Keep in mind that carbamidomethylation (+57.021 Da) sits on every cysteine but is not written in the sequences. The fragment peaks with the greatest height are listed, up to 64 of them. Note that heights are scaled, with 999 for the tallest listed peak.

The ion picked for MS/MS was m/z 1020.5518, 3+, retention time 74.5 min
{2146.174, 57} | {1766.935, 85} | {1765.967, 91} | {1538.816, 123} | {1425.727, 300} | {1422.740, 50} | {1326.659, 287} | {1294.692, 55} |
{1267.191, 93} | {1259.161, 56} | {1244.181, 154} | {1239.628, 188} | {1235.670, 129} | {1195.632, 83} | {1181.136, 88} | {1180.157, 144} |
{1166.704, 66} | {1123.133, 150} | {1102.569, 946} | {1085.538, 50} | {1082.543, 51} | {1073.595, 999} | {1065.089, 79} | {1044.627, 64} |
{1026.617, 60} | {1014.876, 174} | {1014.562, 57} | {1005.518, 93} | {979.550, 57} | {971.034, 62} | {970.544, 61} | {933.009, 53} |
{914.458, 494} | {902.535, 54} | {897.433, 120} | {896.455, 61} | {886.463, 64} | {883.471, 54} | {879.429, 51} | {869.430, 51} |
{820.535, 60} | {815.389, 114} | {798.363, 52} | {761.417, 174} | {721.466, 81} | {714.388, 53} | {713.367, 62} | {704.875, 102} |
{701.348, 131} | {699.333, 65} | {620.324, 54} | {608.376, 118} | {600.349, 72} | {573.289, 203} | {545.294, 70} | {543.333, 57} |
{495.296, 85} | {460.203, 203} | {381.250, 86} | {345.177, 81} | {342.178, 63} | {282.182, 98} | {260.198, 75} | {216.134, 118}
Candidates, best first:
1) SKEDIQNVPALVNLIVSHPGAYNGPWLK, 0.99
Modified residues: none
Chemical formula: C140H219N37O40
Monoisotopic mass: 3058.6240 Da
Precursor error: +3.1 ppm
Matched intensity: 87%
Bond coverage: 21 of 27
Protein's organism: Psylliodes chrysocephalus
Residues whose order the peaks leave open: S1-K2, P9-A10, G20-Y22, P25-W26, L27-K28
Assigned peaks: y20++ at 1073.595; y10 at 1102.569; b8 at 914.458; y13 at 1425.727; y12 at 1326.659; b4 at 460.203; b5 at 573.289; y11 at 1239.628; parent-NH3+++ at 1014.876; b14++ at 761.417; y23++ at 1244.181; y21++ at 1123.133; y22++ at 1180.157; b6 at 701.348; y23-NH3++ at 1235.670; y14 at 1538.816; b8-NH3 at 897.433; b2 at 216.134; int PALVNL at 608.376; b7 at 815.389; b13++ at 704.875; int PAL at 282.182; y9 at 1005.518; int VPAL at 381.250; int PALVN at 495.296; b11 at 1195.632; b3 at 345.177; y20-NH3++ at 1065.089; y2 at 260.198; y5 at 600.349; a5 at 545.294; a8 at 886.463; int QNV at 342.178; b18-NH3++ at 971.034; y13++ at 713.367; b18-H2O++ at 970.544; b8-H2O at 896.455; y20 at 2146.174; y4 at 543.333; b24++ at 1259.161; b12 at 1294.692; y16++ at 883.471; y11++ at 620.324; y17++ at 933.009; y6 at 714.388; b7-NH3 at 798.363; b10 at 1082.543; y10-NH3 at 1085.538

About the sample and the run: The sample under study is from Psylliodes chrysocephalus. Conditions of this sample: material: whole body, adult females (pool of 4). Protein digestion was performed with trypsin. Spectra from Q Exactive, fragmentation method HCD.